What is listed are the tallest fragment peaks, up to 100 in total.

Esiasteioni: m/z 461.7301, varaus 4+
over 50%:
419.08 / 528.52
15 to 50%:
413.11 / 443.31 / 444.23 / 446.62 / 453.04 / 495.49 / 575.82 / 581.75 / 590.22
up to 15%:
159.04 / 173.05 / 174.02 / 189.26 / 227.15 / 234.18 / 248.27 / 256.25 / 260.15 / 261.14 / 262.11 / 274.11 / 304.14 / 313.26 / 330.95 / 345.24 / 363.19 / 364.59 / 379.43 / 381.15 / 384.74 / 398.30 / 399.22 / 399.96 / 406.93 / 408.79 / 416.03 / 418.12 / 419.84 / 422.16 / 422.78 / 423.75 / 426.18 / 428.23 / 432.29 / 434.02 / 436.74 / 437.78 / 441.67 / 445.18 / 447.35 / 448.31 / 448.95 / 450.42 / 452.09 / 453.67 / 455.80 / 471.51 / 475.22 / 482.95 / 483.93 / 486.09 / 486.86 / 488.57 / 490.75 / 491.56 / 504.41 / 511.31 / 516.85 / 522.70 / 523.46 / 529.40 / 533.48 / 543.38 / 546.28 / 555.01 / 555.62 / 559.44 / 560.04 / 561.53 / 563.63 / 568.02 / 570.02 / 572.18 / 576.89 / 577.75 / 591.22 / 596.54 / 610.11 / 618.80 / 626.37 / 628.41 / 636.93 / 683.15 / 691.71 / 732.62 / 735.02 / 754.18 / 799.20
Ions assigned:
248.27,y2+
363.19,y3+
446.62,y8++
495.49,y9++
528.52,y14+++
581.75,y15+++
262.11,b2+
475.22,b4+
428.23,b7++
575.82,b15+++
444.23,y4-H2O+
419.08,y11+++ or b11+++
590.22,b5+ or y5+
What it could be:
#1 TC[+57.0215]NVDHKPSNTKVDKT (prob. 99%)
PTMs: carbamidomethylation on C2
Precursor mass error: +1.0 ppm
Share of listed intensity explained: 48%
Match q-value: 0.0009
Taxon: Homo sapiens
Measured neutral mass: 1842.891 Da
Peptide ends: one end was not made by the enzyme
Residues the ladder does not order: N3-V4, D5-K7, S9-V13

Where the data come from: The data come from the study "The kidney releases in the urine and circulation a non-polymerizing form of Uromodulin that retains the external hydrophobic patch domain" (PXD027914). The biological source of the sample is Homo sapiens. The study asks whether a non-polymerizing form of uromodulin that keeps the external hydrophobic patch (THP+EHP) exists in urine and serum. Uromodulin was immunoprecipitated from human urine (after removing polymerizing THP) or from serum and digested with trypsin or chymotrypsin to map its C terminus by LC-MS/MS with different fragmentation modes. Sample conditions: method: Orbitrap Fusion Lumos, chymotrypsin digest, CID. Protease: chymotrypsin. The fragments were produced by CID. Low-resolution MS/MS; allow 0.5 m/z on fragment masses.